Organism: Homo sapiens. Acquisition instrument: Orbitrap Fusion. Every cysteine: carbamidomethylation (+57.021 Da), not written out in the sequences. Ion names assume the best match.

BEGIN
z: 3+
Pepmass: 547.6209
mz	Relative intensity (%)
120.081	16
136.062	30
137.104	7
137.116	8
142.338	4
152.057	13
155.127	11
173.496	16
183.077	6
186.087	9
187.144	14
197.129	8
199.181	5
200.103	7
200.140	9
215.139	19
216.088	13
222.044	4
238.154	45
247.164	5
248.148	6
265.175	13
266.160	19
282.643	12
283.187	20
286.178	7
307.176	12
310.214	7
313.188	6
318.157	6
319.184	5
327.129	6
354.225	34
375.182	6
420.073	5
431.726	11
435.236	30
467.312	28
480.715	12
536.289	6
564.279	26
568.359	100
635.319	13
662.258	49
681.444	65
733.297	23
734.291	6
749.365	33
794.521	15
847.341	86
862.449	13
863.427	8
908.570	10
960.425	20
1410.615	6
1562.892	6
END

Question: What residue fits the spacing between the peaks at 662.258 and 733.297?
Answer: gap=71.039; residue=alanine (A); residue mass=71.037

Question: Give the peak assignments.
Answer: y1 +K[Label:13C(6)15N(2)] at 155.127, y2 +Q at 283.187, y3 +A at 354.225, y4 +L at 467.312, y5 +T at 568.359, y6 +L at 681.444, y7 +L at 794.521, y8 +N at 908.570, b2 +R[Label:13C(6)15N(4)]A at 238.154, b5 +S[Phospho]QE at 662.258, b6 +A at 733.297, b7 +N at 847.341, b8 +L at 960.425, b8^2 at 480.715, y1-18 at 137.116, y2-18 at 265.175, y2-17 at 266.160, b3-98 at 307.176, b4-98 at 435.236, b5-98 at 564.279, b5-98^2 at 282.643, b6-98 at 635.319, b7-98 at 749.365, b7-98^2 at 375.182, b8-98 at 862.449, b8-98^2 at 431.726, internal AN at 186.087, internal LT-28 at 187.144, internal LT-18 at 197.129, internal AQ at 200.103, internal LT at 215.139, internal TLA at 286.178, internal LAQ at 313.188, b6 iso1 at 734.291

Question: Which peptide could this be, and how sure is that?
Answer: R[Label:13C(6)15N(4)]AS[Phospho]QEANLLTLAQK[Label:13C(6)15N(2)]
Reliability: very strong